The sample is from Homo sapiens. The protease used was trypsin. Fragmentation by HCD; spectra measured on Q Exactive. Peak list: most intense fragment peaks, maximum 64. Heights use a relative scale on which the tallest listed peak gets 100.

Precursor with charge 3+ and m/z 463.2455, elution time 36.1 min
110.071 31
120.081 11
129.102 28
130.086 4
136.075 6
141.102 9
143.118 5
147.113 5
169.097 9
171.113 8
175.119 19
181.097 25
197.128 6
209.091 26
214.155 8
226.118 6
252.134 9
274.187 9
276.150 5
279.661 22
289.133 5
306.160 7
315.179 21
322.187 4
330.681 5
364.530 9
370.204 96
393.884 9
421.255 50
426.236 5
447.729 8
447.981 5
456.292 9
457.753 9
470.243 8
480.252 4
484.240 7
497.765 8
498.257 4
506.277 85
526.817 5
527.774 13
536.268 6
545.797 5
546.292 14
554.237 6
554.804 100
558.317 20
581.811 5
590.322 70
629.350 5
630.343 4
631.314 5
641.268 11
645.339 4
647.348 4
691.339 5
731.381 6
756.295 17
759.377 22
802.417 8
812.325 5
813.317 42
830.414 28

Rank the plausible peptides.
[Gln->pyro-Glu]-QPAPPREAHFVR, 0.99

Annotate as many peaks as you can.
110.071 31 Imm-H
120.081 11 Imm-F
129.102 28 unassigned
130.086 4 unassigned
136.075 6 unassigned
141.102 9 internal-PA-CO
143.118 5 unassigned
147.113 5 unassigned
169.097 9 internal-PA
171.113 8 unassigned
175.119 19 y(1)+
181.097 25 a(2)+
197.128 6 unassigned
209.091 26 b(2)+
214.155 8 unassigned
226.118 6 unassigned
252.134 9 a(3)+
274.187 9 y(2)+
276.150 5 unassigned
279.661 22 y(4)++
289.133 5 unassigned
306.160 7 unassigned
315.179 21 y(5)++
322.187 4 unassigned
330.681 5 unassigned
364.530 9 unassigned
370.204 96 y(9)+++
393.884 9 y(10)+++
421.255 50 y(3)+
426.236 5 y(11)+++
447.729 8 unassigned
447.981 5 unassigned
456.292 9 unassigned
457.753 9 y(7)++
470.243 8 unassigned
480.252 4 unassigned
484.240 7 b(9)++
497.765 8 y(8)-NH3++
498.257 4 unassigned
506.277 85 y(8)++
526.817 5 unassigned
527.774 13 unassigned
536.268 6 unassigned
545.797 5 y(9)-H2O++
546.292 14 y(9)-NH3++
554.237 6 unassigned
554.804 100 y(9)++
558.317 20 y(4)+
581.811 5 y(10)-NH3++
590.322 70 y(10)++
629.350 5 y(5)+
630.343 4 unassigned
631.314 5 unassigned
641.268 11 unassigned
645.339 4 unassigned
647.348 4 unassigned
691.339 5 unassigned
731.381 6 a(7)+
756.295 17 unassigned
759.377 22 b(7)+
802.417 8 a(8)+
812.325 5 unassigned
813.317 42 unassigned
830.414 28 b(8)+